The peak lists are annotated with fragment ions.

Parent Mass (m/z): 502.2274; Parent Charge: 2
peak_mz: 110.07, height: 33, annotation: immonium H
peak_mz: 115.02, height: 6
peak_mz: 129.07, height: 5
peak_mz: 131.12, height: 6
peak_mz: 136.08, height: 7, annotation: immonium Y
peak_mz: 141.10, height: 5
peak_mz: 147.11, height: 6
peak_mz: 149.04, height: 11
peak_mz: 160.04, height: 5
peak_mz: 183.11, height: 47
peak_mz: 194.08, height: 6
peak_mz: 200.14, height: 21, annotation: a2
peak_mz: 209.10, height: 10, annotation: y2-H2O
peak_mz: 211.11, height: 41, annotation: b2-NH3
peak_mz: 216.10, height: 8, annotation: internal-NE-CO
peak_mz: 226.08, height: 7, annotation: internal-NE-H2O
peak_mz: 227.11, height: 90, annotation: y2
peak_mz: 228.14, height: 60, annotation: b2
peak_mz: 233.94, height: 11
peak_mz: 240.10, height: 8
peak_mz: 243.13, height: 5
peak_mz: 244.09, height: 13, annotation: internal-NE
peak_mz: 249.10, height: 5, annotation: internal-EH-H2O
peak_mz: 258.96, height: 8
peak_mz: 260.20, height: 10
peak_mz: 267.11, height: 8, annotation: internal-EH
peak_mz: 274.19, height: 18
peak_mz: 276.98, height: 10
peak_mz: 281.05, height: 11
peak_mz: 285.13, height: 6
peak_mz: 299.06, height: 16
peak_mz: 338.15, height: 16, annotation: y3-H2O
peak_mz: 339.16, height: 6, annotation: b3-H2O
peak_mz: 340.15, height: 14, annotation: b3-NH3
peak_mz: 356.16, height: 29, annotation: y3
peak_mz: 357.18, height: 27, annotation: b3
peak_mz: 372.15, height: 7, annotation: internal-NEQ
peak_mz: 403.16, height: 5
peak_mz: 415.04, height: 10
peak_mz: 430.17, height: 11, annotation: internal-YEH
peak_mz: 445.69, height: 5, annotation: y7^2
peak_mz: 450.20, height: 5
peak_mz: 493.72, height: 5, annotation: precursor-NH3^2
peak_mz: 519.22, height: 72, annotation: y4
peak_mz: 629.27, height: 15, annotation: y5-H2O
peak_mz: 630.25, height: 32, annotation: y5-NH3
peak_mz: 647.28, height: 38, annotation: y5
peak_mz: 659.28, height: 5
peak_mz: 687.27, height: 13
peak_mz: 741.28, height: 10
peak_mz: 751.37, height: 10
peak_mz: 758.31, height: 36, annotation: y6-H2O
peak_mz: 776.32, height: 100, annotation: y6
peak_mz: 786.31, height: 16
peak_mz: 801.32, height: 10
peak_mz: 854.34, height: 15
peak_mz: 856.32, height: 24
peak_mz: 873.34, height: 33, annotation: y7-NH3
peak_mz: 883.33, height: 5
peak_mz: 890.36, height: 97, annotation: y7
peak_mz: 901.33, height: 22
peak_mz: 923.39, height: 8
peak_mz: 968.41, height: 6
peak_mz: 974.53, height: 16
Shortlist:
1) LNEQYEHA (0.99)
Molecular formula: C43H62N12O16 | Monoisotopic mass: 1002.4407 Da | Precursor error: -0.4 ppm | Matched intensity: 69% | Taxon: Homo sapiens | Precursor neutral mass: 1002.440 Da | Cleavage: one end was not made by the enzyme | Residues whose order the peaks leave open: H7-A8

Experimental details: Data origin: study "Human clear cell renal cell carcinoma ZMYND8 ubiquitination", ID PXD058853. Sampled organism(s): Homo sapiens. Experimental condition: strain: HEK293T; material: cell lysate immunoprecipitate; genotype: overexpression of tagged ZMYND8, ubiquitin and SPOP. Protease for the digest: trypsin. Instrument used: LTQ Orbitrap Elite. Charge deconvolution was applied to those fragments whose charge was readable.